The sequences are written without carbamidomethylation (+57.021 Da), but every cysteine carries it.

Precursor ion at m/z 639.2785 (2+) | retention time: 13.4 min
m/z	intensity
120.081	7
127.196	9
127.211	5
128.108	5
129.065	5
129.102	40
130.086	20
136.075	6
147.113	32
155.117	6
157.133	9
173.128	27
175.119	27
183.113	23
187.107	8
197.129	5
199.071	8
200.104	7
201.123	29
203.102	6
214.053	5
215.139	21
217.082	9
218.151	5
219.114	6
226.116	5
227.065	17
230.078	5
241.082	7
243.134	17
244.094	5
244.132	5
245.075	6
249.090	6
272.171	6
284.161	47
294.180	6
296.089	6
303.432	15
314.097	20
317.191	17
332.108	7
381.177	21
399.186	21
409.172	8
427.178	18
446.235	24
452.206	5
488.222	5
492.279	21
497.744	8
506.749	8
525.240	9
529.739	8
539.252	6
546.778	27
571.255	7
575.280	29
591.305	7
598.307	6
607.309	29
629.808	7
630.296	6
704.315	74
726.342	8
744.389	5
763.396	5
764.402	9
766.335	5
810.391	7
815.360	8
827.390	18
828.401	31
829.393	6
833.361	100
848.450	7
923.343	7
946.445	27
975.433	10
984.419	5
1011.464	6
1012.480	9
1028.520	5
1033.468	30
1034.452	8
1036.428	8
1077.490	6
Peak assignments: 833.361 is y7, 704.315 is y6, 1033.468 is y9, 575.280 is y5, 175.119 is y1, 946.445 is y8, 446.235 is y4, 314.097 is b3-H2O, 427.178 is b4-H2O, 227.065 is b2-H2O, 317.191 is y3, 217.082 is a2, 815.360 is y7-H2O, 332.108 is b3, 245.075 is b2
Ranking: {"EDSLEEEEAAR": "99%"}
Modifications: none
Formula: C50H80N14O25
Theoretical neutral mass: 1276.5419 Da
Error: +0.4 ppm
Intensity explained: 34%
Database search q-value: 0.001
Measured neutral mass: 1276.542 Da
Cleavage: one end was not made by the enzyme
Order not shown by the fragments: E1-D2

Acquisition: The proteins had been digested by trypsin. The experiment used HCD for fragmentation.